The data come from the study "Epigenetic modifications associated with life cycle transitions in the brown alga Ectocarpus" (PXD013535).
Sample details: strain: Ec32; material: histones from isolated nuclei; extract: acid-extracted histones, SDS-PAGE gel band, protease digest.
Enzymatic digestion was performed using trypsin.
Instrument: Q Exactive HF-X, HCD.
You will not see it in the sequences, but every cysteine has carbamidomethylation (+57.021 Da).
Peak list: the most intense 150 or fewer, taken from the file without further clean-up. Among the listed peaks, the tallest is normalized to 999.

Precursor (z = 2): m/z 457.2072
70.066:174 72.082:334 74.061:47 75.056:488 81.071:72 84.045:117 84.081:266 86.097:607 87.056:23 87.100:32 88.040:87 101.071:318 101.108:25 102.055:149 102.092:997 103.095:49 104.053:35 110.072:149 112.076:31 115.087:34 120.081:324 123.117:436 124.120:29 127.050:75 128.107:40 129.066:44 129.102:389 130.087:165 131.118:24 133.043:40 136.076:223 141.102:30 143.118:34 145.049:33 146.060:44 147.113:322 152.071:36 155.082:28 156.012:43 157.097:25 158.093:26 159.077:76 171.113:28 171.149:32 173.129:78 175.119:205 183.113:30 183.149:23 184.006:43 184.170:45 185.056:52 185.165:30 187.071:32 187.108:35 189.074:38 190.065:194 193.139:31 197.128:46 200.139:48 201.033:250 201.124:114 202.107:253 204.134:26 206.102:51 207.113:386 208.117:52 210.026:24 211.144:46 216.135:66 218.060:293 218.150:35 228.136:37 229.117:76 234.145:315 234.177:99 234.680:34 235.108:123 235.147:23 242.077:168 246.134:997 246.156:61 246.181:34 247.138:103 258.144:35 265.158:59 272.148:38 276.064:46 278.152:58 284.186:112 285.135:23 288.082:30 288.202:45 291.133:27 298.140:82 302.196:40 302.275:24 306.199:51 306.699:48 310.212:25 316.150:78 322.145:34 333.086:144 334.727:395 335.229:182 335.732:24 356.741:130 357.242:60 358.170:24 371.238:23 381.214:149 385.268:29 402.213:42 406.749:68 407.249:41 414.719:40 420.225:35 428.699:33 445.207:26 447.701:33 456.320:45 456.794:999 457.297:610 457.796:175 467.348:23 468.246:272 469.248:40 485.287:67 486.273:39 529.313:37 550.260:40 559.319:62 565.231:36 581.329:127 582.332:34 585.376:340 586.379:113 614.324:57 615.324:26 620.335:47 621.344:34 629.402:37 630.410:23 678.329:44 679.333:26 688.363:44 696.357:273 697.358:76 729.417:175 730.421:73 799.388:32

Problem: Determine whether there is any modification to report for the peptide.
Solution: No, none to report.

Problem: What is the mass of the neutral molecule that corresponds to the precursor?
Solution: 912.400 Da, from (m/z − 1.00728) × 2.

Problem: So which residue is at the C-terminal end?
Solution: Lysine, i.e. K.

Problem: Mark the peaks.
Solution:
84.081 → K-NH3 immonium
86.097 → L/I immonium
87.100 → L/I immonium iso1
88.040 → D immonium
101.108 → K immonium
120.081 → F immonium
129.102 → y1-H2O
130.087 → y1-NH3
133.043 → C(cam) immonium
147.113 → y1
190.065 → a2
216.135 → y2-H2O
218.060 → b2
234.145 → y2
298.140 → int DIS-H2O
316.150 → int DIS
333.086 → b3
381.214 → y3
428.699 → y7²⁺
468.246 → y4
469.248 → y4 iso1
581.329 → y5
582.332 → y5 iso1
696.357 → y6
697.358 → y6 iso1

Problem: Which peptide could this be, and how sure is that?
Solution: GCDISFSK
Estimated confidence: 0.98
Alternative assignments: n/a

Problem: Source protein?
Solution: Large ribosomal subunit protein uL4c (rpl4, D1J751), residues 167 to 174 (shared; other genes: 1).

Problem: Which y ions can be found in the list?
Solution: y1, y2, y3, y4, y5, y6 and y7.

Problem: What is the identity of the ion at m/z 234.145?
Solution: That peak, m/z 234.145, is y2: the last 2 residues (SK), charge 1+.

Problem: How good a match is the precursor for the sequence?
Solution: Taking 457.2078 as the calculated m/z, the error equals -1.4 ppm.